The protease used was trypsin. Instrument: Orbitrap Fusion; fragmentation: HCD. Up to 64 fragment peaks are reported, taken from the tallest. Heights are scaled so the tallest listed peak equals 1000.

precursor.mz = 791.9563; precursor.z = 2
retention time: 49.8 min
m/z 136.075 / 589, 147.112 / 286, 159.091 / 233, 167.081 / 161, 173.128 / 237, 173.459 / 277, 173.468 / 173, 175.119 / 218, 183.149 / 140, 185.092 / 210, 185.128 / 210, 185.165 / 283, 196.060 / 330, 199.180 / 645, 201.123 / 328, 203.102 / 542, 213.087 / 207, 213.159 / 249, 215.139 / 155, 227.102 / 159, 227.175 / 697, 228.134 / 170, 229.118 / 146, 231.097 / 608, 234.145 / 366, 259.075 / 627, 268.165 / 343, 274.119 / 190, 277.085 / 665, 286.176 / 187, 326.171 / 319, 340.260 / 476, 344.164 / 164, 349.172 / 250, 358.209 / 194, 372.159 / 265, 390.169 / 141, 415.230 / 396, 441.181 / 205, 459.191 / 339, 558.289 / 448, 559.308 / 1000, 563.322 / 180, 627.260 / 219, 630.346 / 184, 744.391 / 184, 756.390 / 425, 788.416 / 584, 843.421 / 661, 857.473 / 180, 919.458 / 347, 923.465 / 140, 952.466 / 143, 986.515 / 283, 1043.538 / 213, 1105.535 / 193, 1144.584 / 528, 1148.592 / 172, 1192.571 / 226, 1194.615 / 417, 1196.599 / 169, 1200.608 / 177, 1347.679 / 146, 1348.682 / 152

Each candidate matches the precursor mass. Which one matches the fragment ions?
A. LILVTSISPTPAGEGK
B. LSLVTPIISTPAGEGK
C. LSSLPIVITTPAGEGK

Candidate A.

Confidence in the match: 99%
Ions assigned: 147.112 -> y1 | 199.180 -> a2 | 227.175 -> b2 | 340.260 -> b3 | 558.289 -> y6 | 756.390 -> y8 | 843.421 -> y9 | 1043.538 -> y11 | 1144.584 -> y12
Further peaks fit a co-eluting peptide: EM[+15.9949]ISWMGTAPIDSK, charge 2, m/z 791.37; its peaks: 234.145 -> y2 | 277.085 -> b2 | 349.172 -> y3 | 390.169 -> b3 | 559.308 -> y5 | 630.346 -> y6 | 788.416 -> y8 | 919.458 -> y9 | 1105.535 -> y10 | 1192.571 -> y11